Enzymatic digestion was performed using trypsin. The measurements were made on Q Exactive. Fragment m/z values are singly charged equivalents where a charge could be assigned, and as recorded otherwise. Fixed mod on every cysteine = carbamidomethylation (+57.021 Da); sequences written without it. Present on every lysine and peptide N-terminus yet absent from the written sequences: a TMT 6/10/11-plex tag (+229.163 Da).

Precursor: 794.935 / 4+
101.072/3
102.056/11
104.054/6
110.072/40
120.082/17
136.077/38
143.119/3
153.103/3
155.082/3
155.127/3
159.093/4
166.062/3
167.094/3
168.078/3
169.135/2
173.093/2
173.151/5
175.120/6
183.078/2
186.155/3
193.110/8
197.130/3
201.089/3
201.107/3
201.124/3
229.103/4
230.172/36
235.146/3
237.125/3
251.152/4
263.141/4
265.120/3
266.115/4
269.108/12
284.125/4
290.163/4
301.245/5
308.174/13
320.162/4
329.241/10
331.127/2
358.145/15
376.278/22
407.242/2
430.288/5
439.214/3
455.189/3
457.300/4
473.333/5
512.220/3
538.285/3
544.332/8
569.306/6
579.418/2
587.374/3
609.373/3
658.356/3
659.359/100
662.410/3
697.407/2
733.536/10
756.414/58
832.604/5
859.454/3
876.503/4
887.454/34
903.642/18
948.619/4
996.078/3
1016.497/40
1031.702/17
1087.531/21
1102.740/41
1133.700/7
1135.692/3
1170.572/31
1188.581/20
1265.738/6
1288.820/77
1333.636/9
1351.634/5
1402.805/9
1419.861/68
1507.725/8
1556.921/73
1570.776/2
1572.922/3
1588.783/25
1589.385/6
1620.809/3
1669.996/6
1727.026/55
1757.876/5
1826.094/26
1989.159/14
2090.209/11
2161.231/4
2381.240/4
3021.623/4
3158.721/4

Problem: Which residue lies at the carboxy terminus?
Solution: K = lysine.

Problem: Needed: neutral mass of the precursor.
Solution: The m/z less the proton mass (1.00728), all multiplied by 4, is 3175.711 Da.

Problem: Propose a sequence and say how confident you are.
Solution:
#1 VTNDPMEATYVGIHMWAQAVKK - 99%

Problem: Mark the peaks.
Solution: b4 (659.359); y7 (1288.820); y9 (1556.921); y8 (1419.861); b5 (756.414); y11 (1727.026); y6 (1102.740); Imm-H (110.072); b7 (1016.497); Imm-Y (136.077); cleaved tag (230.172); b6 (887.454); b9-18 (1170.572); y12 (1826.094); y1 (376.278); b8 (1087.531); b9 (1188.581); y4 (903.642); y5 (1031.702); PME internal (358.145); y13 (1989.159); GIH internal (308.174); HM internal (269.108); Imm-E (102.056); y14 (2090.209); b1 (329.241); y2 (733.536); b10-18 (1333.636); b12 (1507.725); b3 (544.332); Imm-M (104.054); y10 (1669.996); y3 (832.604); b14 (1757.876); a1 (301.245); b2 (430.288); b10 (1351.634); YV internal (263.141); y15 (2161.231); Imm-W (159.093); YVG internal (320.162); PM internal (229.103); IH internal (251.152); TY-28 internal (237.125); GIHM internal (439.214); b13 (1620.809); y12^3+ (609.373); Imm-Q (101.072); TY internal (265.120); AT-18 internal (155.082); PM-28 internal (201.107); EA internal (201.089); HMW internal (455.189); YV-28 internal (235.146); a6 (859.454); y14^3+ (697.407); TND internal (331.127); EA-18 internal (183.078); AT internal (173.093); VGIH internal (407.242)

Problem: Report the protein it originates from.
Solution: Urea ABC transporter substrate-binding protein (BJN34_05700, A0A1U9UKT3), residues 318 to 339 (not unique: other genes encoding it, 1).

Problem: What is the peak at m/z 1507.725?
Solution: Assignment for m/z 1507.725: b12, i.e. the first 12 residues (VTNDPMEATYVG), charge 1+.

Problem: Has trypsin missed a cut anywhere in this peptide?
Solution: Missed sites: 1, after K21.

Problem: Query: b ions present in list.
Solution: b1, b2, b3, b4, b5, b6, b7, b8, b9, b10, b12, b13 and b14.